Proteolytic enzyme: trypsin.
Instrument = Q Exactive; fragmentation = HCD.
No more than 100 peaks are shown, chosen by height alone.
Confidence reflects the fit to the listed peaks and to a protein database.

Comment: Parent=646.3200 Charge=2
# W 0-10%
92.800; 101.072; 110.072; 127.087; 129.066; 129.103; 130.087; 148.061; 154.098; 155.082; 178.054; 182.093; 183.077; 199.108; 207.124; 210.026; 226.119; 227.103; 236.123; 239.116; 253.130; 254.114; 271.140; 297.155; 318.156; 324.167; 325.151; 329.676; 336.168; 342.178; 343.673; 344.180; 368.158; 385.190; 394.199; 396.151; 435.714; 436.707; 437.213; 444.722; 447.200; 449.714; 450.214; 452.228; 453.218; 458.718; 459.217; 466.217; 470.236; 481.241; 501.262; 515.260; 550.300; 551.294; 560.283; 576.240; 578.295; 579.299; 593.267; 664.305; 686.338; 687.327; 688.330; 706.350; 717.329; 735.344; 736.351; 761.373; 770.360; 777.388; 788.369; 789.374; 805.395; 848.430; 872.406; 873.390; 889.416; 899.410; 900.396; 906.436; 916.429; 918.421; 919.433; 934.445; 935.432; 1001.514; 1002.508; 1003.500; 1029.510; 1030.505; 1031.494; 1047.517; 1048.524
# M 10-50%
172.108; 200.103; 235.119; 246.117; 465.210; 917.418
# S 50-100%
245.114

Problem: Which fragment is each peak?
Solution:
101.07 → a(1)
110.07 → imm. H
148.06 → y(1)
172.11 → a(2)
182.09 → b(2)-H2O
183.08 → b(2)-NH3
200.10 → b(2)
207.12 → int(PH-CO)
226.12 → int(QP)
227.10 → y(2)-H2O
235.12 → int(PH)
236.12 → int(PH) isotope
239.12 → int(HT)
245.11 → y(2)
246.12 → y(2) isotope
253.13 → b(3)-H2O
254.11 → b(3)-NH3
271.14 → b(3)
297.16 → int(AQP)
318.16 → int(PHT-H2O)
324.17 → b(4)-H2O
325.15 → b(4)-NH3
336.17 → int(PHT)
342.18 → b(4)
343.67 → b(7)-H2O++
344.18 → int(TEI)
368.16 → int(HTE)
394.20 → b(8)-H2O++
452.23 → b(5)-H2O
458.72 → b(9)-H2O++
459.22 → b(9)-H2O++ isotope
465.21 → int(PHTE)
466.22 → int(PHTE) isotope
470.24 → b(5)
481.24 → int(HTEI)
515.26 → b(10)-H2O++
578.30 → int(PHTEI)
579.30 → int(PHTEI) isotope
686.34 → b(7)-H2O
687.33 → b(7)-NH3
788.37 → b(8)-NH3
789.37 → b(8)-NH3 isotope
805.40 → b(8)
916.43 → b(9)-H2O
917.42 → b(9)-NH3
918.42 → b(9)-NH3 isotope
934.45 → b(9)
1029.51 → b(10)-H2O
1030.51 → b(10)-NH3
1047.52 → b(10)
1048.52 → b(10) isotope

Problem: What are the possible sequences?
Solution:
  QAAAQPHTEIPE [high]

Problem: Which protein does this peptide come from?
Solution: Microtubule-associated protein tau (MAPT, P10636), residues 88 to 99.